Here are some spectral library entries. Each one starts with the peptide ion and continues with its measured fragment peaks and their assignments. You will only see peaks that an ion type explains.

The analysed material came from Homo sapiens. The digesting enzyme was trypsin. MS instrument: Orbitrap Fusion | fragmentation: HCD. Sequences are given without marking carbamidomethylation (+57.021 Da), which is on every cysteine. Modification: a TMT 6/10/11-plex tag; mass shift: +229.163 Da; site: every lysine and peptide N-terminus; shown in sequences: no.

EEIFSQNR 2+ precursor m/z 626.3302
112.087:11 <Imm-R-NH3> | 120.081:22 <Imm-F> | 158.092:12 <y(1)-NH3> | 175.119:61 <y(1)> |
230.170:100 <intact tag> | 272.135:17 <y(2)-NH3> | 331.217:11 <a(1)> | 359.213:23 <b(1)> |
488.256:39 <b(2)> | 504.253:11 <y(4)> | 573.340:10 <a(3)> | 601.340:47 <b(3)> |
617.326:23 <p-H2O²⁺> | 617.821:40 <p-NH3²⁺> | 651.320:18 <y(5)> | 748.408:49 <b(4)> |
764.404:26 <y(6)> | 835.441:29 <b(5)> | 893.448:34 <y(7)> | 963.499:16 <b(6)>
Chance of being right: 0.99

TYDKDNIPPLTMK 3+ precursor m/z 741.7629
230.170:35 <intact tag> | 331.217:4 <b(1)> | 376.275:29 <y(1)> | 409.753:9 <y(5)²⁺> |
458.280:61 <y(6)²⁺> | 507.316:12 <y(2)> | 541.300:34 <b(5)²⁺> | 598.322:70 <b(6)²⁺> |
608.364:24 <y(3)> | 609.308:16 <b(3)> | 654.864:59 <b(7)²⁺> | 703.391:17 <b(8)²⁺> |
721.449:9 <y(4)> | 735.754:5 <p-H2O³⁺> | 736.085:12 <p-NH3³⁺> | 807.986:12 <y(10)²⁺> |
818.501:46 <y(5)> | 915.554:100 <y(6)> | 1081.591:7 <b(5)> | 1142.684:8 <y(8)> |
1195.637:24 <b(6)> | 1280.733:14 <a(7)> | 1308.721:28 <b(7)>
Chance of being right: 0.99

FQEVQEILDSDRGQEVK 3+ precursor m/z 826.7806
120.080:25 <Imm-F> | 230.170:100 <intact tag> | 376.275:77 <y(1)> | 377.239:21 <b(1)> |
473.289:34 <y(6)²⁺> | 475.344:21 <y(2)> | 574.317:86 <y(8)²⁺> | 604.387:11 <y(3)> |
634.339:24 <b(3)> | 733.410:22 <b(4)> | 744.914:26 <y(11)²⁺> | 789.467:19 <y(5)> |
861.468:17 <b(5)> | 873.467:20 <y(13)²⁺> | 923.000:19 <y(14)²⁺> | 962.512:10 <a(6)> |
987.516:18 <y(15)²⁺> | 990.508:40 <b(6)> | 1002.499:17 <b(15)²⁺> | 1051.547:16 <y(16)²⁺> |
1103.592:16 <b(7)> | 1331.702:33 <b(9)> | 1533.759:20 <b(11)>
Chance of being right: 0.99